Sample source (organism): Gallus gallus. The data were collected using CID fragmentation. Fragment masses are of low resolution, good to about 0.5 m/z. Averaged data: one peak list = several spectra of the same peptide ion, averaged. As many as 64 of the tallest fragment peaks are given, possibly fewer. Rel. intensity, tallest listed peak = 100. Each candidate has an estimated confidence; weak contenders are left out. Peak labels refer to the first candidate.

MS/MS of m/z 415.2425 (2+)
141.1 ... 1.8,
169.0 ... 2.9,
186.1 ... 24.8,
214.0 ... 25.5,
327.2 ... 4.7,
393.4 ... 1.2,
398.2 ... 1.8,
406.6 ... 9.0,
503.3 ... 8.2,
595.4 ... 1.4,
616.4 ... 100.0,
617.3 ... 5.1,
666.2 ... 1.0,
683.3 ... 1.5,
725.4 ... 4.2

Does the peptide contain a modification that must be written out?
No modifications to list.

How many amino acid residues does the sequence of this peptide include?
7 residues long.

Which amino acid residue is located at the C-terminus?
Lysine [K].

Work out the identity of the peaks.
y4 = 503.3 | y5 +L = 616.4 | b2 +NV = 214.0 | b3 +L = 327.2 | b6 +DQI = 683.3 | a2 = 186.1 | y5 isotope = 617.3

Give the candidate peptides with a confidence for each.
  NVLDQIK - 95%